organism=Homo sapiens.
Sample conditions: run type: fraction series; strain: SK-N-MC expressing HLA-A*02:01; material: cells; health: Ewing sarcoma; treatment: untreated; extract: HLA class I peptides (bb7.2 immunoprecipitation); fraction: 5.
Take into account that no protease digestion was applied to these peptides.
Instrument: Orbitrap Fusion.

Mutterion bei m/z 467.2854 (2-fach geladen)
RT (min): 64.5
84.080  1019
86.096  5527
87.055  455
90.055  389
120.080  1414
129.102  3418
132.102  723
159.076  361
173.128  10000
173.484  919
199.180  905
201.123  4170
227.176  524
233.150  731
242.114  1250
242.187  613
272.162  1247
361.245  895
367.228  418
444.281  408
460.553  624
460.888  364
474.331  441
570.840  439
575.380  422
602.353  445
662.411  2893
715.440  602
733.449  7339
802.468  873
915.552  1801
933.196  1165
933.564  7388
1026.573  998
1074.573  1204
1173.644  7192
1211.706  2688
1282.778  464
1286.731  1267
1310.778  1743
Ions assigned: y1 132.102, y2 233.150, y3 361.245, y4 474.331, y5 575.380, y6 662.411, y7 733.449, y7 2+ 367.228, b2 201.123, b3 272.162, b8 802.468, y7-H2O 715.440, a2 173.128, precursor 933.564, internal AS 159.076, internal LK 242.187, internal TLKT 444.281, K-NH3 immonium 84.080, L/I immonium 86.096
Possible sequences:
1) SLASTLKTL (confidence 0.99)
PTMs: none
Calculated monoisotopic mass: 932.5542 Da
Neutral mass: 932.556 Da
Order not shown by the fragments: S1-L2